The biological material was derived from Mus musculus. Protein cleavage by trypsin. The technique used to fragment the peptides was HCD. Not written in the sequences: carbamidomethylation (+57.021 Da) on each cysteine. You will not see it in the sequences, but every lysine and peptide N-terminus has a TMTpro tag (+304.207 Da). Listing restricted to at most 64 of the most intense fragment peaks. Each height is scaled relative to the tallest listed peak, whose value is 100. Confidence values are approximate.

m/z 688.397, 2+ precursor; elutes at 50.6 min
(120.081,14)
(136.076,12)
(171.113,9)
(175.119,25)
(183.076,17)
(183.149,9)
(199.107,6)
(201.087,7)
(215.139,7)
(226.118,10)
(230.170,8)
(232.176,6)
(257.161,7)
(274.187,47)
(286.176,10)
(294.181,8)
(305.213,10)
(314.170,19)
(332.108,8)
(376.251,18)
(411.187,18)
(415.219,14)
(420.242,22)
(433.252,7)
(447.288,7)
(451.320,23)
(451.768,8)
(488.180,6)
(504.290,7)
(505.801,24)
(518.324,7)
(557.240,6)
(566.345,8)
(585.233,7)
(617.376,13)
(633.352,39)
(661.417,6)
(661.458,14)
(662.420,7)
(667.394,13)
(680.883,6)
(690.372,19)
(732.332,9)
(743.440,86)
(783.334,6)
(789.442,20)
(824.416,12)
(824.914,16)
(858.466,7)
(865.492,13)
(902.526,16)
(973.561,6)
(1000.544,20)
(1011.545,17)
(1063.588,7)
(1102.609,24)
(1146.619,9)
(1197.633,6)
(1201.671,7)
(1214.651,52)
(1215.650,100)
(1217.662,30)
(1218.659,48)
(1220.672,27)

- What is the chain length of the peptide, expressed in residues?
  11 residues long.

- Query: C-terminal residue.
  Residue: arginine (R).

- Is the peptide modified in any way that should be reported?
  Nope.

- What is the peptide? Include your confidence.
  AAADGVLAEVR
How sure: high
Other candidates: -

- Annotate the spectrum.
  {"175.12": "y1", "257.16": "y2-NH3", "274.19": "y2", "294.18": "y5++", "305.21": "cleaved tag", "314.17": "int LAE", "376.25": "b1", "447.29": "b2", "518.32": "b3", "633.35": "b4", "690.37": "b5", "743.44": "y7", "789.44": "b6", "858.47": "y8", "902.53": "b7", "973.56": "b8", "1000.54": "y10", "1102.61": "b9", "1201.67": "b10"}

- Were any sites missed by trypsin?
  None were missed.

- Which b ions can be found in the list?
  b1, b2, b3, b4, b5, b6, b7, b8, b9 and b10.

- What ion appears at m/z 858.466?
  Peak m/z 858.466 -> y8: the last 8 residues (DGVLAEVR), charge 1+.

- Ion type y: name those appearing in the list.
  y1, y2, y5, y7, y8 and y10.